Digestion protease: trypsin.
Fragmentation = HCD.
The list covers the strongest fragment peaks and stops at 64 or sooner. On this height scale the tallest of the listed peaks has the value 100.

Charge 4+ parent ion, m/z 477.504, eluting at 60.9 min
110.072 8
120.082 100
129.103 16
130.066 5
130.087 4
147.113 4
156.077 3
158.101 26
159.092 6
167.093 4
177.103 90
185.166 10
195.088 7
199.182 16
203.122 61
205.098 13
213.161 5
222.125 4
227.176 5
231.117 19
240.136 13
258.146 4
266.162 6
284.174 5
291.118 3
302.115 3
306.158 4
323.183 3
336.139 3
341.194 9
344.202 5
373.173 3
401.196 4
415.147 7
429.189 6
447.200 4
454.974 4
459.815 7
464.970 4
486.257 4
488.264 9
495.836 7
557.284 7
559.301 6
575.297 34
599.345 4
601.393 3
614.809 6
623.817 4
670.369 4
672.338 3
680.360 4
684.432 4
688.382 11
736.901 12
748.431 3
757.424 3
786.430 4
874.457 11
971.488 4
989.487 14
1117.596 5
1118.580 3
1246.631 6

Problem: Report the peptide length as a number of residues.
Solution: It contains 16 residues.

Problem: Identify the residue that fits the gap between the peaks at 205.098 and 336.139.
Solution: The residue mass of methionine (M) is 131.040, which matches the gap of 131.041.

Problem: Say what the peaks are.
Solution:
| m/z | ion |
|---|---|
| 147.113 | y1 |
| 284.174 | y2 |
| 341.194 | y3 |
| 488.264 | y4 |
| 575.297 | y5 |
| 688.382 | y6 |
| 874.457 | y7 |
| 989.487 | y8 |
| 559.301 | y9^2+ |
| 1246.631 | y10 |
| 623.817 | y10^2+ |
| 680.360 | y11^2+ |
| 736.901 | y12^2+ |
| 786.430 | y13^2+ |
| 205.098 | b2 |
| 336.139 | b3 |
| 129.103 | y1-18 |
| 130.087 | y1-17 |
| 266.162 | y2-18 |
| 323.183 | y3-18 |
| 557.284 | y5-18 |
| 670.369 | y6-18 |
| 614.809 | y10-18^2+ |
| 177.103 | a2 |
| 167.093 | internal GH-28 |
| 185.166 | internal VL-28 |
| 195.088 | internal GH |
| 199.182 | internal LI-28 |
| 203.122 | internal MV-28 |
| 213.161 | internal VL |
| 227.176 | internal LI |
| 231.117 | internal MV |
| 240.136 | internal EK-18 |
| 258.146 | internal EK |
| 302.115 | internal DW |
| 344.202 | internal MVL |
| 373.173 | internal EKD |
| 429.189 | internal SFGH |
| 486.257 | internal IEKD |
| 110.072 | immonium H |
| 120.082 | immonium F |
| 159.092 | immonium W |

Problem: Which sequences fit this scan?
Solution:
* GFMVLIEKDWISFGHK | almost certain